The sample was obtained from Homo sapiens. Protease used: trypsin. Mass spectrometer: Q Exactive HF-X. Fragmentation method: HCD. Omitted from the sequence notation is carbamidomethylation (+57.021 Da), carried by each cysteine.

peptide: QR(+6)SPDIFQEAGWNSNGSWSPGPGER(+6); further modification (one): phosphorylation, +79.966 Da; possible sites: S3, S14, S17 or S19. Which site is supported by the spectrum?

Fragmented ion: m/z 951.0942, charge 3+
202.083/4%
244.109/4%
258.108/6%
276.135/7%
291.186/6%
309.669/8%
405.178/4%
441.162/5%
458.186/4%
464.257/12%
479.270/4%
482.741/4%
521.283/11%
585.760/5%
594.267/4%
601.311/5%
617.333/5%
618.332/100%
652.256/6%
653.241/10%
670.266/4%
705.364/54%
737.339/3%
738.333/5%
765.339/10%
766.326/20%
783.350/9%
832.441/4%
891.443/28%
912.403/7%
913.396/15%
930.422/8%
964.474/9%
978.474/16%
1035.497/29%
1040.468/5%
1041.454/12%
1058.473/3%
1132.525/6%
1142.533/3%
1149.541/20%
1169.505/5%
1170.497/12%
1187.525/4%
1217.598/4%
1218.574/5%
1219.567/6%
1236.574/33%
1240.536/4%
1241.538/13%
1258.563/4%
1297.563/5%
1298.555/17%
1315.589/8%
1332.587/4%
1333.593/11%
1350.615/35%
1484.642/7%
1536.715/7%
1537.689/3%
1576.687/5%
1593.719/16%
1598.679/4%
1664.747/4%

y12 at 1236.574, y13 at 1350.615 and y15 at 1593.719: consistent with S3, not with S14. Supporting ion data: y10 at 1035.497, y12 at 1236.574 and y13 at 1350.615. Fit: S3, not S17. Placement on S3 fits y7 at 705.364, y12 at 1236.574 and y13 at 1350.615; placement on S19 does not. The modified site is S3, giving QR(+6)S(ph)PDIFQEAGWNSNGSWSPGPGER(+6).

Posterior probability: 0.99
Assignments: NS internal (202.083); GW internal (244.109); QE internal (258.108); FQ internal (276.135); b2 (291.186); y6++ (309.669); FQE internal (405.178); b3-NH3 (441.162); b3 (458.186); y4 (464.257); y5 (521.283); b9++ (594.267); y6-NH3 (601.311); y6 (618.332); b5-H2O (652.256); b5-NH3 (653.241); b5 (670.266); y7 (705.364); b6-H2O (765.339); b6-NH3 (766.326); b6 (783.350); b7-H3PO4 (832.441); y8 (891.443); b7-H2O (912.403); b7-NH3 (913.396); b7 (930.422); y9 (978.474); y10 (1035.497); b8-H2O (1040.468); b8-NH3 (1041.454); b8 (1058.473); y11-NH3 (1132.525); y11 (1149.541); b9-H2O (1169.505); b9-NH3 (1170.497); b9 (1187.525); b11-H3PO4 (1217.598); y12-H2O (1218.574); y12 (1236.574); b10-H2O (1240.536); b10-NH3 (1241.538); b10 (1258.563); b11-H2O (1297.563); b11-NH3 (1298.555); b11 (1315.589); y13-NH3 (1333.593); y13 (1350.615); b12-NH3 (1484.642); y15-NH3 (1576.687); y15 (1593.719); b13-NH3 (1598.679); y16 (1664.747)